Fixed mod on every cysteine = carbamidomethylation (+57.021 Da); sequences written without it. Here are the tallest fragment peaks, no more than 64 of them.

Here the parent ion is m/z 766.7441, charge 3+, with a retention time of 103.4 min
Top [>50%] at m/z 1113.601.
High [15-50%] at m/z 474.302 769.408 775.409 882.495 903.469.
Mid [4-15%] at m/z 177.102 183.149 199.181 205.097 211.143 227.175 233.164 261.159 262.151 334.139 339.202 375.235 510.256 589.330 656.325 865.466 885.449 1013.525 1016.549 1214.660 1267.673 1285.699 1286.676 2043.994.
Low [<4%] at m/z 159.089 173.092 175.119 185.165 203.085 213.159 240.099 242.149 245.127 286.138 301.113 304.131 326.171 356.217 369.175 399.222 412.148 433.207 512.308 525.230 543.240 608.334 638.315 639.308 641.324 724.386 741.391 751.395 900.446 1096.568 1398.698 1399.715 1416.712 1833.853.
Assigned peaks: {"175.119": "y1 +R", "262.151": "y2 +S", "375.235": "y3 +L", "474.302": "y4 +V", "589.330": "y5 +D", "775.409": "y6 +W", "903.469": "y7 +Q", "1016.549": "y8 +L", "1113.601": "y9 +P", "1214.660": "y10 +T", "1285.699": "y11 +A", "1416.712": "y12 +M", "227.175": "b2 +LL", "356.217": "b3 +E", "656.325": "b6 +QGD", "769.408": "b7 +L", "882.495": "b8 +I", "1013.525": "b9 +M", "245.127": "y2-NH3", "885.449": "y7-H2O", "1096.568": "y9-NH3", "1267.673": "y11-H2O", "1398.698": "y12-H2O", "1399.715": "y12-NH3", "638.315": "b6-H2O", "751.395": "b7-H2O", "865.466": "b8-NH3", "199.181": "a2", "173.092": "int. AT", "183.149": "int. PL-CO", "185.165": "int. VL-CO", "203.085": "int. MA", "211.143": "int. PL", "213.159": "int. VL", "242.149": "int. LQ", "286.138": "int. GDL", "301.113": "int. QGD", "304.131": "int. MAT", "339.202": "int. PLQ", "399.222": "int. GDLI", "159.089": "W immonium"}
Top candidate: LLEQGDLIMATPLQWDVLSR
Match probability: 99%
PTMs: none
Molecular formula: C103H168N26O31S
Monoisotopic mass: 2297.2090 Da
Matched intensity: 83%
Bonds covered: 16 of 19
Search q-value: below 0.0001
Protein match: RNA helicase (SMACR_04342, A0A8S9A3V3)
Location: 1472-1491
Neutral mass: 2297.210 Da

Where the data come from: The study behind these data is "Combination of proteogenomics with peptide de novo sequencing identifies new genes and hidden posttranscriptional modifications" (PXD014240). In terms of species, the sample is from Sordaria macrospora. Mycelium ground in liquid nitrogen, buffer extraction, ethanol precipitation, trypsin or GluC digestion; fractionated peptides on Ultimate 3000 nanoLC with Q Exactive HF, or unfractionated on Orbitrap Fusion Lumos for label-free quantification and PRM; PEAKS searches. Proteins were cut into peptides with trypsin.